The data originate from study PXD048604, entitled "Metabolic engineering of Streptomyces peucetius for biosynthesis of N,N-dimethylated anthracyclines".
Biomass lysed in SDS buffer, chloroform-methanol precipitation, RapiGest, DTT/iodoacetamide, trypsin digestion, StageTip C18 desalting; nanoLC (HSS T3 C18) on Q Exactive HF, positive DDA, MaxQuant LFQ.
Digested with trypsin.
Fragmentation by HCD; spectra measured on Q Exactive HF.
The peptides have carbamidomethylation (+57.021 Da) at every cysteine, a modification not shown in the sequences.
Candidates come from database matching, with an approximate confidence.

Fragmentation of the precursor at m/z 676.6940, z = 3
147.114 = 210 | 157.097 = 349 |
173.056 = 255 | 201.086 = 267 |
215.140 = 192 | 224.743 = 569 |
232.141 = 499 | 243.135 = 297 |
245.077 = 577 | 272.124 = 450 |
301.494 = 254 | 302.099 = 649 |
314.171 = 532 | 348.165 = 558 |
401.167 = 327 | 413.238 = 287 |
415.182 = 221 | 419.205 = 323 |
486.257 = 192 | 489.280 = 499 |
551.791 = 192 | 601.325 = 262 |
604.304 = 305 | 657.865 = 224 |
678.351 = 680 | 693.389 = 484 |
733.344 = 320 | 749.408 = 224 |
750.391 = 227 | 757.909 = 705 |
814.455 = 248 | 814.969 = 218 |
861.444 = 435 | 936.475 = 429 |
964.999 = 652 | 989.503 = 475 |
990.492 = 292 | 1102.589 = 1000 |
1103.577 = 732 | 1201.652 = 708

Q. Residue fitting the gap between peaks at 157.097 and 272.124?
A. Gap: 115.027 | Match: aspartate (D) | Residue mass: 115.027

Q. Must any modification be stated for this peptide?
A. No reportable modification.

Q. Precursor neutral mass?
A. The expression (m/z − 1.00728) × 3 evaluates to 2027.060 Da.

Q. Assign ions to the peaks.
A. 232.141 -> y2; 489.280 -> y4; 604.304 -> y5; 733.344 -> y6; 861.444 -> y7; 989.503 -> y8; 1102.589 -> y9; 551.791 -> y9++; 1201.652 -> y10; 601.325 -> y10++; 657.865 -> y11++; 693.389 -> y12++; 757.909 -> y13++; 814.455 -> y14++; 936.475 -> y16++; 964.999 -> y17++; 157.097 -> b2; 272.124 -> b3; 401.167 -> b4; 486.257 -> y8-H2O++; 749.408 -> y13-NH3++; 173.056 -> int GD; 201.086 -> int EA; 215.140 -> int EI-CO; 243.135 -> int EI; 245.077 -> int DE; 302.099 -> int GDE; 314.171 -> int IEA; 413.238 -> int EALV; 415.182 -> int GDEI

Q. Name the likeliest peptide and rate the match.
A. VGDEIEALVLQKEDKEGR, 0.99

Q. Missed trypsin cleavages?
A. 2 in total, after K12 and K15.

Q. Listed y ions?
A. y2, y4, y5, y6, y7, y8, y9, y10, y11, y12, y13, y14, y16 and y17.

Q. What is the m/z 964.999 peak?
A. The signal at m/z 964.999 corresponds to y17++, namely the last 17 residues (GDEIEALVLQKEDKEGR), charge 2+.

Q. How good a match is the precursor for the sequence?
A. The computed m/z is 676.6918; the error is therefore +3.3 ppm.